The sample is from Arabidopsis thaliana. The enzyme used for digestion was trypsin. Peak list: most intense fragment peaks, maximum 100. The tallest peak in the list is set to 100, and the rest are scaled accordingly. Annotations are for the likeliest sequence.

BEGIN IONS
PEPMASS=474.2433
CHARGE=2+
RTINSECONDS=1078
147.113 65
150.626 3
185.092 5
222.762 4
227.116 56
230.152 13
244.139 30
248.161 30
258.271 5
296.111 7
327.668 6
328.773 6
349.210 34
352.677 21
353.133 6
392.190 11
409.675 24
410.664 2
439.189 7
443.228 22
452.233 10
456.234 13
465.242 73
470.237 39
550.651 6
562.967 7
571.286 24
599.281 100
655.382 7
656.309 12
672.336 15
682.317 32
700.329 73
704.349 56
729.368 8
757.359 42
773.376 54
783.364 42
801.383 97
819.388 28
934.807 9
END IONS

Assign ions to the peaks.
147.11 [y(1)]; 248.16 [y(2)]; 349.21 [y(3)]; 704.35 [y(6)]; 352.68 [y(6) 2+]; 244.14 [b(2)]; 470.24 [b(4)]; 599.28 [b(5)]; 700.33 [b(6)]; 801.38 [b(7)]; 230.15 [y(2)-H2O]; 227.12 [b(2)-NH3]; 682.32 [b(6)-H2O]; 783.36 [b(7)-H2O]; 392.19 [b(7)-H2O 2+]; 571.29 [a(5)]; 672.34 [a(6)]; 773.38 [a(7)]; 465.24 [p-H2O 2+]

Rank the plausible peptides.
SRPEETTK
Estimated confidence: confident, 98%
Could also be: -

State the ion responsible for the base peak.
The peak at m/z 599.281 is b(5): the first 5 residues (SRPEE), charge 1+.